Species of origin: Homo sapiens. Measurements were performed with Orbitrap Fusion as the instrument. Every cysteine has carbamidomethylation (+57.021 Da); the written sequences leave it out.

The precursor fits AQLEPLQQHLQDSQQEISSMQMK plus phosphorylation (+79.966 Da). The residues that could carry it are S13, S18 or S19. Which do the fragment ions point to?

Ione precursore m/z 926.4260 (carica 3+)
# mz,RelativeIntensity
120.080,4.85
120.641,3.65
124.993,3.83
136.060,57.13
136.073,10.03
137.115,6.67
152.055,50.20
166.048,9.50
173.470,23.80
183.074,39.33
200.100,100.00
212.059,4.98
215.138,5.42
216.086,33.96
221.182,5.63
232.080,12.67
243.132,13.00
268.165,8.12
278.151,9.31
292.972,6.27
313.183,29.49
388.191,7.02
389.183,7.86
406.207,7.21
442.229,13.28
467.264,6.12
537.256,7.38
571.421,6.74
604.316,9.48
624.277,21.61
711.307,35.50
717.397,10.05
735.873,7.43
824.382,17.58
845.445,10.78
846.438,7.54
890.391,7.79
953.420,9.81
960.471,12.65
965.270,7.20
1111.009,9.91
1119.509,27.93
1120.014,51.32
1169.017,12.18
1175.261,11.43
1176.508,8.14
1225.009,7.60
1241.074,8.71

AQLEPLQQHLQDS(+79.97)QQEISSMQMK, modified at S13. Checked against y(6) at 711.307, y(7) at 824.382 and y(8) at 953.420: S13 fits, no fit for S18. The signal assigned to y(5) at 624.277, y(6) at 711.307 and y(7) at 824.382 is compatible with S13 and not with S19.

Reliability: 99%
Matched peaks: 183.074: b(2)-17, 200.100: b(2), 215.138: internal LE-28, 243.132: internal LE, 278.151: y(2), 313.183: b(3), 388.191: y(3)-18, 389.183: y(3)-17, 406.207: y(3), 442.229: b(4), 537.256: y(4), 604.316: internal PLQQH, 624.277: y(5), 711.307: y(6), 717.397: internal PLQQHL, 735.873: b(13)-98^2, 824.382: y(7), 953.420: y(8), 1119.509: y(19)-98^2, 1120.014: y(19)-98^2 iso1